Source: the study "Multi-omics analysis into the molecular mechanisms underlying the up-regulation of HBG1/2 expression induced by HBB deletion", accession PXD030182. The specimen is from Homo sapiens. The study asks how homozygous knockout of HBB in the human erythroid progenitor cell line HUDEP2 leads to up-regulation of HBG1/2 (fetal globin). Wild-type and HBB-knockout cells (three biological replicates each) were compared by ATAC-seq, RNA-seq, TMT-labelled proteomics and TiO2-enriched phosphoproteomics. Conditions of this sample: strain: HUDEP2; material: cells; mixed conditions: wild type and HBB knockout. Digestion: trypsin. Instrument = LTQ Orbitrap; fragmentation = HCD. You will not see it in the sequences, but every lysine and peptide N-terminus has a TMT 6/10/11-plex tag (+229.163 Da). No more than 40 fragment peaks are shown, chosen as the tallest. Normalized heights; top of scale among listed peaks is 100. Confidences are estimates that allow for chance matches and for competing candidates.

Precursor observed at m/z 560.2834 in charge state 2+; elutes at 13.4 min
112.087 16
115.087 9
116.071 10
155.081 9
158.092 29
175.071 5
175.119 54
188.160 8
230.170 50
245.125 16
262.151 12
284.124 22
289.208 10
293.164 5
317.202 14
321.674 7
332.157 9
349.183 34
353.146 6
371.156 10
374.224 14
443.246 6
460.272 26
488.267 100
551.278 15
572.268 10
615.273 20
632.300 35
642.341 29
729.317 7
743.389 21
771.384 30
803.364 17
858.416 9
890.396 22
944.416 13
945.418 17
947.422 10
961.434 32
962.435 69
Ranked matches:
- SGNPGESSR	secure, 99%
Modifications: only the fixed ones
Elemental formula: C41[13C]4H75N14[15N]O18
Theoretical neutral mass: 1118.5519 Da
Error: +0.3 ppm
Matched intensity: 73%
Cleavages seen: 7 of 8
Protein: Target of rapamycin complex subunit LST8 (MLST8, Q9BVC4)
Species: Homo sapiens
Observed mass: 1118.552 Da
Ions assigned:
112.087 16 R-17 immonium
115.087 9 unassigned
116.071 10 unassigned
155.081 9 PG internal
158.092 29 y1-17
175.071 5 SS internal
175.119 54 y1
188.160 8 unassigned
230.170 50 tag ion
245.125 16 y2-17
262.151 12 y2
284.124 22 PGE internal
289.208 10 a1
293.164 5 unassigned
317.202 14 b1
321.674 7 unassigned
332.157 9 y3-17
349.183 34 y3
353.146 6 unassigned
371.156 10 PGES internal
374.224 14 b2
443.246 6 unassigned
460.272 26 a3
488.267 100 b3
551.278 15 precursor-18^2
572.268 10 unassigned
615.273 20 y6-17
632.300 35 y6
642.341 29 b5
729.317 7 y7-17
743.389 21 a6
771.384 30 b6
803.364 17 y8
858.416 9 b7
890.396 22 unassigned
944.416 13 unassigned
945.418 17 unassigned
947.422 10 unassigned
961.434 32 unassigned
962.435 69 unassigned